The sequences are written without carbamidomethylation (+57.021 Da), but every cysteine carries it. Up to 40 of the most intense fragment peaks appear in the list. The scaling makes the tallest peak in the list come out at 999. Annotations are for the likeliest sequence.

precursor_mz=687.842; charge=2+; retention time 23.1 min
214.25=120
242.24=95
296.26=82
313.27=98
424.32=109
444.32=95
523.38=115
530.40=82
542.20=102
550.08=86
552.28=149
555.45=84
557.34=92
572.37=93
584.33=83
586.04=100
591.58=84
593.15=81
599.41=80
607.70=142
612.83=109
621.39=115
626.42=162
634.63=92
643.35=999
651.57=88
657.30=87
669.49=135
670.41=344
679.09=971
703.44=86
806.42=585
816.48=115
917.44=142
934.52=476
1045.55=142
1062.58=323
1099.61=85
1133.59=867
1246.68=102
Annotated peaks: 643.35 y5, 806.42 y6, 934.52 y7, 1062.58 y8, 1133.59 y9, 1246.68 y10, 242.24 b2, 313.27 b3, 626.42 y5-17, 917.44 y7-17, 1045.55 y8-17, 296.26 b3-17, 424.32 b4-17, 552.28 b5-17, 214.25 a2, 679.09 prec-18(2+)
Peptide matches:
#1 QLAQQYPNEQR, firm, 99%
Calculated monoisotopic mass: 1373.6688 Da
Cleavages seen: 6 of 10
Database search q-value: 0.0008
Precursor neutral mass: 1373.669 Da

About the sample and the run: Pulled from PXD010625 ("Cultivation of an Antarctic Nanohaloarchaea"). Protein cleavage by trypsin. The spectra were recorded on Orbitrap Fusion Lumos. Fragments were measured at unit resolution, so match them within 0.5 m/z.